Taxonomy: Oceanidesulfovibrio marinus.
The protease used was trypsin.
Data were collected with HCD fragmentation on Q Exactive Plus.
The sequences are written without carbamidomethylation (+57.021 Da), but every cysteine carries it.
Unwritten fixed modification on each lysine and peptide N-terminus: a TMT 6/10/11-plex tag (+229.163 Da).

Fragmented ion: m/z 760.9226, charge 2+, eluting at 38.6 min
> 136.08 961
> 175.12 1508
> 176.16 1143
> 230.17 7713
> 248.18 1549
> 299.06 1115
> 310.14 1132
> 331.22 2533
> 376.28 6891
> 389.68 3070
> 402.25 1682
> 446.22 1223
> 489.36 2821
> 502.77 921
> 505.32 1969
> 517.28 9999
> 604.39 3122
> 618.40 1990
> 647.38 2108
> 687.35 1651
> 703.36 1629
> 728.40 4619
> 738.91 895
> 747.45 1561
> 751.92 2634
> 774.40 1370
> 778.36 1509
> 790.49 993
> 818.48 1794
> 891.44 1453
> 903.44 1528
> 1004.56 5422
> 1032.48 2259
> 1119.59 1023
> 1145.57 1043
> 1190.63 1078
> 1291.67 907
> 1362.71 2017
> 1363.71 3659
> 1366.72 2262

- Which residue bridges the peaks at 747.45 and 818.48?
  The peaks are 71.03 apart, matching alanine (A) with residue mass 71.04.

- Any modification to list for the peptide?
  Nope.

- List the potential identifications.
  TADWAEELK (confidence 0.99)

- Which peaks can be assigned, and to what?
    230.17 cleaved tag
  331.22 b1
  376.28 y1
  402.25 b2
  489.36 y2
  517.28 b3
  618.40 y3
  703.36 b4
  747.45 y4
  751.92 p-H2O++
  774.40 b5
  818.48 y5
  903.44 b6
  1004.56 y6
  1032.48 b7
  1119.59 y7
  1145.57 b8
  1190.63 y8
Looks chimeric with: EGSQM(ox)LIVSDDASVVEK (3+), giving y2 505.32, y3 604.39, b5 778.36, y5 790.49, b6 891.44